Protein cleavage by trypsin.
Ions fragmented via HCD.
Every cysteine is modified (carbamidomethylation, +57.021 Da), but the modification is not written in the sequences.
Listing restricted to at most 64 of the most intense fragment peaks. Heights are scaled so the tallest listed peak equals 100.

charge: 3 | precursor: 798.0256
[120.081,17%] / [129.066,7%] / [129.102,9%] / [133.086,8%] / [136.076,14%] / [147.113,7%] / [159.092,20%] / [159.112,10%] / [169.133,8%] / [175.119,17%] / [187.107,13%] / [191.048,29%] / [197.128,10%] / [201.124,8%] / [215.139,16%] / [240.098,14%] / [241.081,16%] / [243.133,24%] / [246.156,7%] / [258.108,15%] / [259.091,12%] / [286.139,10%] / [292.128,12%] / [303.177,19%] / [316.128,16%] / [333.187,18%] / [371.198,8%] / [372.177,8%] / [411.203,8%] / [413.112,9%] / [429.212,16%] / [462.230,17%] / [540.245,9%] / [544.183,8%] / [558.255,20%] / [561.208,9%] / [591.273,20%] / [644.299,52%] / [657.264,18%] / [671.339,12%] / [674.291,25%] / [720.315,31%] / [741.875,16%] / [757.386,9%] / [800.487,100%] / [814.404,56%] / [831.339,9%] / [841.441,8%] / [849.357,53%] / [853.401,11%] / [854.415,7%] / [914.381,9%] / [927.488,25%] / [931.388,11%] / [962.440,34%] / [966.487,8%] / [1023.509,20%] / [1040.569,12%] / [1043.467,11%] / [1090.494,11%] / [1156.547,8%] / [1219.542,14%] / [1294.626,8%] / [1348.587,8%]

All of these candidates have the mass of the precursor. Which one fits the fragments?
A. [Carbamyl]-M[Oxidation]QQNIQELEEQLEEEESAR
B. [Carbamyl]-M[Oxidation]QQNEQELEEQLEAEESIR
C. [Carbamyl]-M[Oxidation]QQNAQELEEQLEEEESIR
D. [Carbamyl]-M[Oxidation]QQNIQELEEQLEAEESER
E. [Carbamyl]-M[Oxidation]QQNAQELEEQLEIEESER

A - [Carbamyl]-M[Oxidation]QQNIQELEEQLEEEESAR. For the b and y ions, the match counts are 15 for A, 3 for B, 3 for C, 11 for D and 3 for E.

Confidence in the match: 85%
What each peak is: y1+ (175.12), b1+ (191.05), y2+ (246.16), y3+ (333.19), internal ELE (372.18), y4+ (462.23), b4-NH3+ (544.18), b4+ (561.21), y5+ (591.27), b5-NH3+ (657.26), b5+ (674.29), y6+ (720.32), y7-H2O+ (831.34), y7+ (849.36), b7+ (931.39), y8+ (962.44), y9+ (1090.49), y10+ (1219.54), y11+ (1348.59)